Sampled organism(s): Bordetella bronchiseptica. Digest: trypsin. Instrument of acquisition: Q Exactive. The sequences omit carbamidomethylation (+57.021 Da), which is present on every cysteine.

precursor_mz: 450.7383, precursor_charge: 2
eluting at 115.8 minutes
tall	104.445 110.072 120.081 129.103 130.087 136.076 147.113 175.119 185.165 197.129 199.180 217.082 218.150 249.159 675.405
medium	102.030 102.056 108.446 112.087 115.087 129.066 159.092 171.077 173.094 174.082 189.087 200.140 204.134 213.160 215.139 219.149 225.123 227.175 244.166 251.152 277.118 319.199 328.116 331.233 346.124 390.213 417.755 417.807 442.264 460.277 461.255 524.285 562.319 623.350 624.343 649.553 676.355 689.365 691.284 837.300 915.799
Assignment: [Gln->pyro-Glu]-QISEEIAK
Estimated confidence: 0.99
Lower-ranked matches: nothing close
Modified residues: cyclisation to pyroglutamate on the N-terminus; Precursor error: +2.3 ppm; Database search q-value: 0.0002; Measured neutral mass: 899.462 Da; Residues the ladder does not order: Q1-I2, S3-E4
Marked peaks: 197.13 (a2) | 147.11 (y1) | 129.10 (y1-H2O) | 218.15 (y2) | 130.09 (y1-NH3) | 346.12 (internal SEE) | 676.36 (y6) | 102.06 (Imm-E) | 331.23 (y3) | 460.28 (y4) | 200.14 (y2-H2O) | 328.12 (internal SEE-H2O) | 225.12 (b2) | 442.26 (y4-H2O)